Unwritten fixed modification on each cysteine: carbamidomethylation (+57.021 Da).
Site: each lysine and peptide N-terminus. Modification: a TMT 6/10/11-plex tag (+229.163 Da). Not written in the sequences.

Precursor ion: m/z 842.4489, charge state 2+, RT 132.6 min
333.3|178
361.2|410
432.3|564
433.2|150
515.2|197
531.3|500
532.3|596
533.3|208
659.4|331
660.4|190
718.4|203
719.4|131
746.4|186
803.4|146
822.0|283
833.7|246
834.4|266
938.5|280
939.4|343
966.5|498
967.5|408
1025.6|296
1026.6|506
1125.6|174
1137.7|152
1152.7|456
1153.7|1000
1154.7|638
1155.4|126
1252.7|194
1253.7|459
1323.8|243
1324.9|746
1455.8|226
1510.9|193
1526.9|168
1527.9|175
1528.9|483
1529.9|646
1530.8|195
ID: MAVQSGYWPLFR (0.99)
Formula: C77[13C]4H119N18[15N]O18S
Calculated monoisotopic mass: 1682.8806 Da
Precursor error: +1.6 ppm
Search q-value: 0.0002
From protein: Pyruvate:ferredoxin oxidoreductase (PAPYR_7937, A0ABQ8UEB4)
Stretches of unproven order: P9-R12
Peak labels: 333.3 a1; 361.2 b1; 432.3 b2; 433.2 b2 M+1; 515.2 y4-17; 531.3 b3; 532.3 y4; 533.3 y4 M+1; 659.4 b4; 718.4 y5; 746.4 b5; 803.4 b6; 833.7 precursor-18^2; 938.5 y7; 966.5 b7; 1025.6 y8; 1152.7 b8; 1153.7 y9; 1154.7 y9 M+1; 1252.7 y10; 1323.8 y11

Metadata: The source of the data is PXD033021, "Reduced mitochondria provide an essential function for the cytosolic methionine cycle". Species of origin: Paratrimastix pyriformis. Sample details: material: cells; tmt channels: differential centrifugation subcellular fractions (LOPIT). The peptides result from digestion with trypsin. Setup: Orbitrap Fusion, CID. MS2 resolution: low (0.5 m/z tolerance).